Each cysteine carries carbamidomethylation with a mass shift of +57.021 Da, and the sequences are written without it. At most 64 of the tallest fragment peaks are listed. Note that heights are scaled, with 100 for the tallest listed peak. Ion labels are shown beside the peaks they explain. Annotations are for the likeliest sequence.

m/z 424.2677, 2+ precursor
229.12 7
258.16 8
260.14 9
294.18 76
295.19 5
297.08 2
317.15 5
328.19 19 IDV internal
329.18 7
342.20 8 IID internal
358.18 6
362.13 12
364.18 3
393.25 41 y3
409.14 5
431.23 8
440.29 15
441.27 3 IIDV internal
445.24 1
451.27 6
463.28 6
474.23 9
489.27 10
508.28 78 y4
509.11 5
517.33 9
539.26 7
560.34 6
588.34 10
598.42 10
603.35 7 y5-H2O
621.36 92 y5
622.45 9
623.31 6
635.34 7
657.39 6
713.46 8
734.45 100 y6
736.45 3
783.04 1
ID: IIIDVFK
Match probability: 0.99
Alternatives: none in contention
Chemical formula: C42H70N8O10; Precursor mass error: -0.8 ppm; Matched intensity: 55%; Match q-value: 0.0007; Precursor neutral mass: 846.521 Da; Order not fixed by the main ion series: V5-K7

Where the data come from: The sample material stems from Flavobacterium johnsoniae. Digestion of the proteins employed trypsin. The experiment used timsTOF Pro as its mass spectrometer.